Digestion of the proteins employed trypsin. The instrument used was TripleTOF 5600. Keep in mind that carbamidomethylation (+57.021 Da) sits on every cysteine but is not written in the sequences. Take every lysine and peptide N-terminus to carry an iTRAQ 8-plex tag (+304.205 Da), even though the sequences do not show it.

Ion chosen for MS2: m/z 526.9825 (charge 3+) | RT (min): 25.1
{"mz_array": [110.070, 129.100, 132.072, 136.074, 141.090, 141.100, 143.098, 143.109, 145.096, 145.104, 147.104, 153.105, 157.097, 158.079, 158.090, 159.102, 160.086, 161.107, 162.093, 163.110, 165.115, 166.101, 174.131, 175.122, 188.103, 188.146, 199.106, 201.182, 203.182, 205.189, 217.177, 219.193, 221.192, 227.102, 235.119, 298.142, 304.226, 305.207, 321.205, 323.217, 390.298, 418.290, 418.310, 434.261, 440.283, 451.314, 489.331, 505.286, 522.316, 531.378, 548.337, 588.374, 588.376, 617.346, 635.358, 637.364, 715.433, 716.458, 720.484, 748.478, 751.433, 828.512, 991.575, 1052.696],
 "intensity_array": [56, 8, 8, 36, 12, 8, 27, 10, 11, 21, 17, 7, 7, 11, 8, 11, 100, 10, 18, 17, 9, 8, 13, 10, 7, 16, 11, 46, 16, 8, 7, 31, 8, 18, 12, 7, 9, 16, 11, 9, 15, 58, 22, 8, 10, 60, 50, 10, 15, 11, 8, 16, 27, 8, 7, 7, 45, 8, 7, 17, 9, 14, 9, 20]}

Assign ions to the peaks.
| m/z | ion |
|---|---|
| 451.314 | y1 +K |
| 588.376 | y2 +H |
| 751.433 | y3 +Y |
| 418.290 | b1 +I |
| 489.331 | b2 +A |
| 715.433 | b4 +PE |
| 828.512 | b5 +L |
| 991.575 | b6 +Y |
| 390.298 | a1 |
| 110.070 | immonium H |
| 136.074 | immonium Y |

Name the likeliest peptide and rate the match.
IAPELYHK
Estimated confidence: confident

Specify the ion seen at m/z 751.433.
It is y3 at m/z 751.433: the last 3 residues (YHK), charge 1+.

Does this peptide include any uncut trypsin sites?
None present.

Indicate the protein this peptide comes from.
Lysine--tRNA ligase (Kars1, Q99MN1), residues 296 to 303.

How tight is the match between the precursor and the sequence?
The m/z should be 526.9870 in theory, so the error is -8.5 ppm.